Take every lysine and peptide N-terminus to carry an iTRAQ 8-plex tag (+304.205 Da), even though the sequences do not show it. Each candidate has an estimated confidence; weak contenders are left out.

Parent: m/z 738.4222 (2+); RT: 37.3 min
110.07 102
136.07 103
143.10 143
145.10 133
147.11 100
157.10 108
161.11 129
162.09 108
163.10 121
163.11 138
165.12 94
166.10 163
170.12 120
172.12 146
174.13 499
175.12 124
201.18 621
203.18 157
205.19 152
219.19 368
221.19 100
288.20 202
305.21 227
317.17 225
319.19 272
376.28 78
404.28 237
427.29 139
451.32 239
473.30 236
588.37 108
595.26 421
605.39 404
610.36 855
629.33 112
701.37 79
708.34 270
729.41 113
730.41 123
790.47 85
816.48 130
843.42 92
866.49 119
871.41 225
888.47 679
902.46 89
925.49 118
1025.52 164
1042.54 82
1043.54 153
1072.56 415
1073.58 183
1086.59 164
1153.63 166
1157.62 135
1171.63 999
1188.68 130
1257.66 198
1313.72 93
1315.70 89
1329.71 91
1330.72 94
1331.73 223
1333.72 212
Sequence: VFTVDHK with a sodium ion in place of a proton (+21.982 Da) (unlocalised)
Confidence in the match: 90%
Peak identities: y1 (451.32); y2 (588.37); y5 (925.49); y6 (1072.56); b1 (404.28); b5 (888.47); b6 (1025.52); y3-NH3 (708.34); a1 (376.28); parent-H2O++ (729.41); imm H (110.07); whole tag (305.21)

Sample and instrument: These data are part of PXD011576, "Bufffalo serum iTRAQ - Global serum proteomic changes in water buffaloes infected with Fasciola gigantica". Sample source (organism): Bos taurus. The study examines how infection with the liver fluke Fasciola gigantica changes the serum proteome of water buffaloes, in search of diagnostic biomarkers. Infected and mock-infected buffaloes were sampled at 3, 42 and 70 days post-infection, and pooled serum samples were compared by iTRAQ 8-plex labelling. Selected proteins were then validated by PRM. The sample: material: serum; extract: abundant protein depletion (ProteoMiner), tryptic peptides. The protein sample was treated with trypsin for digestion. How were the spectra acquired? On LTQ Orbitrap, using HCD.